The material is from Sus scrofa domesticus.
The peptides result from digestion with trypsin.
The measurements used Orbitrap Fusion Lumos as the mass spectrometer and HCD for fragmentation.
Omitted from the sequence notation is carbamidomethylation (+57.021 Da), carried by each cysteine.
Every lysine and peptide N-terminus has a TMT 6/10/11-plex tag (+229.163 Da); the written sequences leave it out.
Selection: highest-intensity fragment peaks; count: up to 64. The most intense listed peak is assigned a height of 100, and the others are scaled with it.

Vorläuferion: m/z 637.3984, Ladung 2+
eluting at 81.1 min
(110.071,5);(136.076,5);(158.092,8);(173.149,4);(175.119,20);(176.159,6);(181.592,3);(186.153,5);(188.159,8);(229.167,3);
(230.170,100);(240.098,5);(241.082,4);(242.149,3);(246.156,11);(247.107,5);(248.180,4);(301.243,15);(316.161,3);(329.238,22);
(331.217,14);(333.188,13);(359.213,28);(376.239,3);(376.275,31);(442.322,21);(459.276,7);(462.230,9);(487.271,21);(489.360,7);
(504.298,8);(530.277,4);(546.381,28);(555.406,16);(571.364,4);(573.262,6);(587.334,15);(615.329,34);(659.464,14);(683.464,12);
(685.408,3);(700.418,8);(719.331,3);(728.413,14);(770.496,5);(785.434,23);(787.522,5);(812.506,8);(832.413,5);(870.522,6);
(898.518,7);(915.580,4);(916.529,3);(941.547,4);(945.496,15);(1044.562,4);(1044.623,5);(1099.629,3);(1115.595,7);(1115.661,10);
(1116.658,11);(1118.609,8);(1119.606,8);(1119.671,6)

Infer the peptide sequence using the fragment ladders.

The neutral mass of the precursor (m/z 637.3984, 2+) is 1272.782 Da.

y series read C-terminus first; origin at water plus a proton (19.018):
y1 376.275: +357.257 = K(+229.16)
y2 489.360: +113.085 = L/I
y3 546.381: +57.021 = G
y4 659.464: +113.083 = L/I
y5 787.522: +128.058 = Q
y6 915.580: +128.058 = Q
Between the last y ion and the whole peptide (MH+): 358.21 = E with the terminal +229.16

b series (read from the N-terminus; start 1.007, a proton):
b1 359.213: +358.206 = E with the terminal +229.16
b2 487.271: +128.058 = Q
b3 615.329: +128.058 = Q
b4 728.413: +113.084 = L/I
b5 785.434: +57.021 = G
b6 898.518: +113.084 = L/I
From the end of the b ladder to the whole peptide (MH+, less water): 357.26 = K(+229.16)

EQQLGLK is the matched peptide, and its calculated mass is 1272.781 Da. Note that the steps do not separate L from I.

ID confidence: near certain
Fragment matches: 230.170 = cleaved tag; 331.217 = a1; 359.213 = b1; 376.275 = y1; 459.276 = a2; 487.271 = b2; 489.360 = y2; 546.381 = y3; 587.334 = a3; 615.329 = b3; 659.464 = y4; 700.418 = a4; 728.413 = b4; 770.496 = y5-NH3; 785.434 = b5; 787.522 = y5; 870.522 = a6; 898.518 = b6; 915.580 = y6